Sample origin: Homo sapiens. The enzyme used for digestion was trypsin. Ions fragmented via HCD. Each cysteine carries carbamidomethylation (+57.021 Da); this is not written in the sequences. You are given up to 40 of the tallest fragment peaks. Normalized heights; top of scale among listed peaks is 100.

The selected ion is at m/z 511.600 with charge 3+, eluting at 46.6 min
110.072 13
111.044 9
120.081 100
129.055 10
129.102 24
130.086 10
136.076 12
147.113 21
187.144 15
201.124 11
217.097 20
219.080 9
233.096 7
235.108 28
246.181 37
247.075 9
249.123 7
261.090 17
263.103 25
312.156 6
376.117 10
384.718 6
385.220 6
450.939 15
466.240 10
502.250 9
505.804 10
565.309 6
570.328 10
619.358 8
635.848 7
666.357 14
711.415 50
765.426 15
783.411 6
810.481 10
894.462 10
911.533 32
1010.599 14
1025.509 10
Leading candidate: FDMQ[+0.9840]VTVPRPDVK
Posterior probability: 99%
PTMs: deamidation on Q4 | From protein: ATP-dependent zinc metalloprotease YME1L1 (YME1L1, Q96TA2) | Protein's organism: Homo sapiens | Observed mass: 1531.778 Da | Residues whose order the peaks leave open: F1-D2, P8-D11
Peak identities: F immonium = 120.081; y6 = 711.415; y2 = 246.181; y8 = 911.533; a2 = 235.108; b2 = 263.103; y1-H2O = 129.102; y1 = 147.113; int(MQ[+0.9840]) = 261.090; y9 = 1010.599; int(VT) = 201.124; y10²⁺ = 570.328; y7 = 810.481; int(PRPD) = 466.240; y9²⁺ = 505.804; y1-NH3 = 130.086; int(DMQ[+0.9840]) = 376.117; int(DM-CO) = 219.080; int(DM) = 247.075; int(MQ[+0.9840]-CO) = 233.096; y11²⁺ = 635.848; int(PRPDV) = 565.309; int(PDV) = 312.156